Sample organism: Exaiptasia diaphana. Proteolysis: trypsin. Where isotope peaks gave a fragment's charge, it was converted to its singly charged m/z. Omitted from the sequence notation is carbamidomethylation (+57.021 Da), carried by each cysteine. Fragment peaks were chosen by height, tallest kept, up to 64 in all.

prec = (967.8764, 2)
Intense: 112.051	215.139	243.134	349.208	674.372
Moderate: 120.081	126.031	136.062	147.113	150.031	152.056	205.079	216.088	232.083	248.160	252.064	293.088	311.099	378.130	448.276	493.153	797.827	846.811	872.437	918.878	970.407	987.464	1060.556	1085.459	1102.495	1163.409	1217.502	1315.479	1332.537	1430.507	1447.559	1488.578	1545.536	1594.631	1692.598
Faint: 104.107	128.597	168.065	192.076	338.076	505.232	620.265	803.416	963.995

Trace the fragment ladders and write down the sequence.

For precursor m/z 967.8764 and charge 2+: neutral mass 1933.738 Da.

We read the y series from the C-terminus, starting from water plus a proton (19.018):
y1 147.113: +128.095 = K
y2 248.160: +101.047 = T
y3 349.208: +101.048 = T
y4 448.276: +99.068 = V
y6 674.372: +226.096 = a gap consistent with E + P
y7 803.416: +129.044 = E
y8 970.407: +166.991 = S(+79.97)
y ion 1315.479: +345.072 = an open gap
y ion 1430.507: +115.028 = D
y ion 1545.536: +115.029 = D
y ion 1692.598: +147.062 = F
Remainder from the last y ion to MH+: 242.15 = a gap consistent with K + N

Reading the b ions from the N-terminus, with a proton (1.007) as the start:
b2 243.134: +242.127 = a gap consistent with E + L/I, or K + N
b4 505.232: +262.098 = a gap consistent with D + F, or M + M
b5 620.265: +115.033 = D

Reading, N- to C-terminus: {242.127}FDD{345.072}S(ph)E{226.096}VTTK (unresolved stretches are given as masses).

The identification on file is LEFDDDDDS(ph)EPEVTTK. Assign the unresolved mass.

The gap of 242.127 is LE, calculated 242.127.
The gap of 345.072 is DDD, calculated 345.081.
The gap of 226.096 is PE, calculated 226.095.
Peptide mass: 1933.735 Da (calculated).

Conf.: high
Matched peaks: immonium F (120.081), y1+ (147.113), a2+ (215.139), b2+ (243.134), y2+ (248.160), y3+ (349.208), int. FDD (378.130), y4+ (448.276), int. FDDD (493.153), b4+ (505.232), b5+ (620.265), y6+ (674.372), y14-H3PO4++ (797.827), y7+ (803.416), y14++ (846.811), y8-H3PO4+ (872.437), precursor-H3PO4++ (918.878), y8+ (970.407), y9-H3PO4+ (987.464), y9+ (1085.459), y10-H3PO4+ (1102.495), b10-H3PO4+ (1163.409), y11-H3PO4+ (1217.502), y11+ (1315.479), y12-H3PO4+ (1332.537), y12+ (1430.507), y13-H3PO4+ (1447.559), b13-H3PO4+ (1488.578), y13+ (1545.536), y14-H3PO4+ (1594.631), y14+ (1692.598)